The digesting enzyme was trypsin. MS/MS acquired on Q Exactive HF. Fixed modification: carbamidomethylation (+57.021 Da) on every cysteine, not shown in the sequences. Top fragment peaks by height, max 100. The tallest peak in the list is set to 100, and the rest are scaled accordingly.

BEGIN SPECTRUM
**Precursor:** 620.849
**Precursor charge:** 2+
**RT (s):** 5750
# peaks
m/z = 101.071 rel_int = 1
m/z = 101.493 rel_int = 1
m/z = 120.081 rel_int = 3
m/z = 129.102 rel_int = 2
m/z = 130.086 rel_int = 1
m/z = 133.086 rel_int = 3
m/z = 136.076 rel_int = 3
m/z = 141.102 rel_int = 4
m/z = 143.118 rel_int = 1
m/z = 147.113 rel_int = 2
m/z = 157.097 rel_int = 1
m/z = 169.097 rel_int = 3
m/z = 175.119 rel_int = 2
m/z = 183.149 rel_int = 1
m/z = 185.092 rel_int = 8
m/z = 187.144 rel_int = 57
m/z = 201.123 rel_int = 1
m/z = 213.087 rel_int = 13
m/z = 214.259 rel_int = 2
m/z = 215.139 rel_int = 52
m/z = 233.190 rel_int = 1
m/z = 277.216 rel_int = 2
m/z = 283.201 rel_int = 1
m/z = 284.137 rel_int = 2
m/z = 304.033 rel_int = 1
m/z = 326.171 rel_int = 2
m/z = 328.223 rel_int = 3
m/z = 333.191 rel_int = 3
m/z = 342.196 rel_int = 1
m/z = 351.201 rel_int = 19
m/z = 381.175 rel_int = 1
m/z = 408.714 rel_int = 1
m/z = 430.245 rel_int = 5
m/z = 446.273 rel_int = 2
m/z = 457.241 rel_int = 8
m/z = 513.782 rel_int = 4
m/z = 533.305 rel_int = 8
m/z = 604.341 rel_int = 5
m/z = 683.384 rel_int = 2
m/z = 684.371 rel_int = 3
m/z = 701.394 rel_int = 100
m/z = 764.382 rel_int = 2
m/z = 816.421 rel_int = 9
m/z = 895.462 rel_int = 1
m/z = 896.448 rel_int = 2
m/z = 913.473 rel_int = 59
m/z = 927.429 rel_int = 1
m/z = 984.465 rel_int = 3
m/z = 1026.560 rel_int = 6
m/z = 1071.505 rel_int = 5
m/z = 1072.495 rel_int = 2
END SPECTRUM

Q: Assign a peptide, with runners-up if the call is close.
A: TLLPDPASLASR, 0.99

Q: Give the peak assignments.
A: 701.394 y7 | 913.473 y9 | 187.144 a2 | 215.139 b2 | 351.201 y7 2+ | 213.087 internal PD | 816.421 y8 | 533.305 y5 | 185.092 internal PD-CO | 457.241 y9 2+ | 1026.560 y10 | 604.341 y6 | 141.102 internal PA-CO | 513.782 y10 2+ | 169.097 internal PA | 333.191 y3 | 684.371 y7-NH3 | 328.223 b3 | 683.384 y7-H2O | 446.273 y4 | 326.171 internal LPD | 175.119 y1 | 896.448 y9-NH3 | 381.175 internal PDPA | 895.462 y9-H2O | 201.123 internal SL | 342.196 y7-H2O 2+ | 408.714 y8 2+

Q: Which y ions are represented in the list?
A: y1, y3, y4, y5, y6, y7, y8, y9 and y10.

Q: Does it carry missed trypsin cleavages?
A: No missed sites.